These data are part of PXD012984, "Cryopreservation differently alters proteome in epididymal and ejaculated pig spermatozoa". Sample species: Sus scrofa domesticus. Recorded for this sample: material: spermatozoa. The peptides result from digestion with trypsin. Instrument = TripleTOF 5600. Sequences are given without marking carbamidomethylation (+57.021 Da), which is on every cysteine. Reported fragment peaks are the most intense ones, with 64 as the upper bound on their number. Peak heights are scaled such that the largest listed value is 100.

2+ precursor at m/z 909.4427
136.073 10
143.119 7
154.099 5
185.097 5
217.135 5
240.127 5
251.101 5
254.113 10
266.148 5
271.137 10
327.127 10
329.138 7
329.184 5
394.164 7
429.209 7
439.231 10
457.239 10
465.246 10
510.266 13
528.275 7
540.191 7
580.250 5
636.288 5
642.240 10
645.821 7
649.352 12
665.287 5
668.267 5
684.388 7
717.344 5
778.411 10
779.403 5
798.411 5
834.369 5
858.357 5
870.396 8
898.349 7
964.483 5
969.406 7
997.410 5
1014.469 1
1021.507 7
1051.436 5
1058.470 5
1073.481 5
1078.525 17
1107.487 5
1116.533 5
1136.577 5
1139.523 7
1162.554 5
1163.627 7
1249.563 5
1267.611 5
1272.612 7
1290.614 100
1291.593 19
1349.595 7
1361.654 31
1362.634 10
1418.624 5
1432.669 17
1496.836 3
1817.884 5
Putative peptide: GTVQAAPDGGWEGQAVFK [0.90]
PTMs: none; Precursor mass error: -2.0 ppm; Residues whose order the peaks leave open: G1-Q4, P7-D8, E12-K18
Assignments: 778.41 y7 | 964.48 y8 | 1021.51 y9 | 1078.53 y10 | 1290.61 y12 | 645.82 y12²⁺ | 1361.65 y13 | 1432.67 y14 | 457.24 b5 | 528.28 b6 | 1272.61 y12-H2O | 439.23 b5-H2O | 510.27 b6-H2O | 1817.88 prec | 271.14 internal QAA | 327.13 internal PDGG